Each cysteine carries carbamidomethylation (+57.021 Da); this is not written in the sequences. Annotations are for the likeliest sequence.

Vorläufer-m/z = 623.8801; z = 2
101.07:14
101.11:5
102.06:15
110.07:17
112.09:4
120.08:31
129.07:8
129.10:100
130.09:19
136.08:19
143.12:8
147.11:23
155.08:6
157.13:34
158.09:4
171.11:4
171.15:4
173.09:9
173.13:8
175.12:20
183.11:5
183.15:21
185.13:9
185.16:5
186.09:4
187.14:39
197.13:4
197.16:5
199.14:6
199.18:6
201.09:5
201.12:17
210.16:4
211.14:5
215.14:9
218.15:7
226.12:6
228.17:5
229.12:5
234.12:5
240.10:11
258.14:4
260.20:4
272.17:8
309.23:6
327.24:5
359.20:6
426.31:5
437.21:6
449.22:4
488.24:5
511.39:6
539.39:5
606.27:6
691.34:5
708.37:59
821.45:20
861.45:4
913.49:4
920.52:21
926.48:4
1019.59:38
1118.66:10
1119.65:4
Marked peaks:
708.37,y6+
1019.59,y9+
920.52,y8+
821.45,y7+
175.12,y1+
136.08,Y immonium
1118.66,y10+
511.39,a5+
309.23,b3-H2O+
228.17,b2+
101.11,a1+
539.39,b5+
327.24,b3+
691.34,y6-NH3+
211.14,b2-NH3+
426.31,b4+
210.16,b2-H2O+
158.09,y1-NH3+
112.09,R-NH3 immonium
Sequence: KVVVIPYVSSR
Certainty: 99%
Mods: none; Chemical formula: C58H99N15O15; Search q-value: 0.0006; Species: Homo sapiens; Neutral mass: 1245.746 Da; Order taken from the database: P6-S10

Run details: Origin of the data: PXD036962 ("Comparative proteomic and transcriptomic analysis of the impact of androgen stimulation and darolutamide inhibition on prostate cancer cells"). Sample: Homo sapiens. Sample details: strain: VCaP; material: prostate cancer cell line. The digesting enzyme was trypsin. Instrument: Q Exactive Plus (fragmentation by HCD).